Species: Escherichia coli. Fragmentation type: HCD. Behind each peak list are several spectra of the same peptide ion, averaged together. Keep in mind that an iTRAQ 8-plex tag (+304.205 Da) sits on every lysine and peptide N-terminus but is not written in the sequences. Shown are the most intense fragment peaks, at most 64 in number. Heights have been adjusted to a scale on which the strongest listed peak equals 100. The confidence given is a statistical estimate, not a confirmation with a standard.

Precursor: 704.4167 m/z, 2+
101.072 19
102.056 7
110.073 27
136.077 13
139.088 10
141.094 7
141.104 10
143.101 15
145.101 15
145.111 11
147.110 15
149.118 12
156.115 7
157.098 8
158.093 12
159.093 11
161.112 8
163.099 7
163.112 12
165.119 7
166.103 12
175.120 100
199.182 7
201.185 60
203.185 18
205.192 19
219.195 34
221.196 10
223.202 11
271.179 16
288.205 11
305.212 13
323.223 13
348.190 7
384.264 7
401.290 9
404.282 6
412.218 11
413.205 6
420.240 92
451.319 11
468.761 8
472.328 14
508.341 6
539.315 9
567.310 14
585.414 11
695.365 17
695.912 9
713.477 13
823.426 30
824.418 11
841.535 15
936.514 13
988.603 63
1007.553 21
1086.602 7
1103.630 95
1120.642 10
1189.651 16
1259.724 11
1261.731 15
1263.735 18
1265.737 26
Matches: {"DFQQLALIR": "99%"}
Molecular formula: C57[13C]7H106N17[15N]O17
Bonds covered: 8 of 8
Protein's organism: Escherichia coli
Order taken from the database: none
What each peak is: 175.120 -> y(1)+, 288.205 -> y(2)+, 401.290 -> y(3)+, 472.328 -> y(4)+, 585.414 -> y(5)+, 713.477 -> y(6)+, 841.535 -> y(7)+, 988.603 -> y(8)+, 420.240 -> b(1)+, 567.310 -> b(2)+, 695.365 -> b(3)+, 823.426 -> b(4)+, 936.514 -> b(5)+, 1007.553 -> b(6)+, 1120.642 -> b(7)+, 158.093 -> y(1)-NH3+, 271.179 -> y(2)-NH3+, 384.264 -> y(3)-NH3+, 539.315 -> a(2)+, 695.912 -> prec-NH3++, 101.072 -> imm. Q, 305.212 -> whole tag, 824.418 -> b(4)+ isotope